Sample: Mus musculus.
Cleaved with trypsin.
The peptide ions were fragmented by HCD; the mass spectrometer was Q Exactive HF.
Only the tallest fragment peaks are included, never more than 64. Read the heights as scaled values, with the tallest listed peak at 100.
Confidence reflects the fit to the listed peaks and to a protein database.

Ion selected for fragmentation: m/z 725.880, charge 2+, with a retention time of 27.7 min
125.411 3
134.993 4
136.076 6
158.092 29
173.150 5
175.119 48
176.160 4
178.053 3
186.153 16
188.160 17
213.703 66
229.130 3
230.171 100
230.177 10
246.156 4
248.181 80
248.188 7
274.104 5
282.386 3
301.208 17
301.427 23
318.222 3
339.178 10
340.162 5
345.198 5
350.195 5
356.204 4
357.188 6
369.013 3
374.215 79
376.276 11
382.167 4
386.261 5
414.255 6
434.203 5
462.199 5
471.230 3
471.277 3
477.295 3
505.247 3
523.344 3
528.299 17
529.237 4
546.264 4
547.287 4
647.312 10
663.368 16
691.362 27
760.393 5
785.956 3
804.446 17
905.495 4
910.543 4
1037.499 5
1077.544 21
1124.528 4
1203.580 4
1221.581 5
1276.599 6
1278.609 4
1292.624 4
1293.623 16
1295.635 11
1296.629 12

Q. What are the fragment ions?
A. 136.076: imm. Y, 158.092: y1-NH3, 175.119: y1, 229.130: y2-NH3, 230.171: whole tag, 246.156: y2, 274.104: int(TGD), 356.204: y3-H2O, 357.188: y3-NH3, 374.215: y3, 386.261: a2, 414.255: b2, 471.230: y4-H2O, 471.277: b3, 528.299: b4, 529.237: y5-NH3, 546.264: y5, 647.312: y6, 663.368: a5, 691.362: b5, 760.393: y7, 804.446: b6, 905.495: b7, 1037.499: y10, 1077.544: b9, 1124.528: y11

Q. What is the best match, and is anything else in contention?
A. (tmt)-PSGGYITGDQAR 99%

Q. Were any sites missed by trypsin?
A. No missed sites.

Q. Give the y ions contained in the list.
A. y1, y2, y3, y5, y6, y7, y10 and y11.

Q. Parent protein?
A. Intersectin-2 (Itsn2, Q9Z0R6), residues 35 to 46.

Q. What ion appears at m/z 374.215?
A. m/z 374.215 is identified as y3, representing the last 3 residues (QAR), charge 1+.